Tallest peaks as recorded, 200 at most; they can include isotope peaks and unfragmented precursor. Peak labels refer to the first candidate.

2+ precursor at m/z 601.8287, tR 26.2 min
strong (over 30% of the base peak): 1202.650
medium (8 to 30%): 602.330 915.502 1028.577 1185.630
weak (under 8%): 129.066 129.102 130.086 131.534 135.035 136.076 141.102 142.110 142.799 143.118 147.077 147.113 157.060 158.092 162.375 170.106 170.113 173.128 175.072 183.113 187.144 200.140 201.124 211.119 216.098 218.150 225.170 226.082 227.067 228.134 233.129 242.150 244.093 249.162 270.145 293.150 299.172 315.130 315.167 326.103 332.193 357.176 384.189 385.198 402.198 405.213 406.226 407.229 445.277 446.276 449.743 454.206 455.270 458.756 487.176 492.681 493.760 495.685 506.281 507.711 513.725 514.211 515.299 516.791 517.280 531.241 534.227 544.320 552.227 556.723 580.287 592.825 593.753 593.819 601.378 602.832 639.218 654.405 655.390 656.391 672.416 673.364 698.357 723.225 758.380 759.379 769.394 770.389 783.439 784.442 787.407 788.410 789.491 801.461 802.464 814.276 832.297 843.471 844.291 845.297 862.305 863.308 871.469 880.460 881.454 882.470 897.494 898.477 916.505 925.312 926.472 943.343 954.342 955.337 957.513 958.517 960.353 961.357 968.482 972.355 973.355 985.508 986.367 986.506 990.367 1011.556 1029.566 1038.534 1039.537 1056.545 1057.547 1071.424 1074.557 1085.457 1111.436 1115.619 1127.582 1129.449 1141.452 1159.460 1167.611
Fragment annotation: 1202.650 is parent | 915.502 is y8 | 1028.577 is y9 | 672.416 is y6 | 1056.545 is b10 | 898.477 is y8-NH3 | 1115.619 is y10 | 985.508 is b9 | 801.461 is y7 | 270.145 is b3-H2O | 129.102 is y1-H2O | 147.113 is y1 | 218.150 is y2 | 130.086 is y1-NH3 | 758.380 is b7 | 871.469 is b8 | 332.193 is y3 | 592.825 is parent-H2O++ | 1011.556 is y9-NH3 | 147.077 is a2 | 655.390 is y6-NH3 | 175.072 is b2 | 402.198 is b4 | 445.277 is y4 | 802.464 is y7 M+1 | 506.281 is y9-NH3++ | 315.167 is y3-NH3 | 957.513 is a9 | 897.494 is y8-H2O | 843.471 is a8 | 1038.534 is b10-H2O | 531.241 is b5 | 916.505 is y8 M+1 | 449.743 is y8-NH3++ | 986.506 is b9 M+1 | 200.140 is y2-H2O | 1057.547 is b10 M+1 | 514.211 is b5-NH3 | 1039.537 is b10-H2O M+1 | 968.482 is b9-NH3 | 455.270 is internal-ARIN | 384.189 is b4-H2O | 157.060 is b2-H2O | 299.172 is internal-INA | 656.391 is y6-NH3 M+1 | 201.124 is y2-NH3 | 357.176 is internal-INE | 315.130 is internal-NEA | 759.379 is b7 M+1 | 958.517 is a9 M+1 | 446.276 is y4 M+1
Shortlist: {"SSINEARINAK": "99%"}
Calculated monoisotopic mass: 1201.6415 Da
Precursor error: +1.1 ppm
Share of listed intensity explained: 71%
Backbone bonds with an ion: 9 of 10
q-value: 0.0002
Protein's organism: Homo sapiens
Measured neutral mass: 1201.643 Da
Order not shown by the fragments: A6-R7

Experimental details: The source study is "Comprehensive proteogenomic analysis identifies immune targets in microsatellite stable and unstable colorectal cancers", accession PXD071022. The sample was prepared from Homo sapiens. Conditions of this sample: material: primary tumor tissue (colon); clinical group: colorectal adenocarcinoma; extract: HLA class I peptides (W6/32 immunoprecipitation). Data were acquired on peptides that had not been treated with a protease. Acquisition was done on Orbitrap Ascend.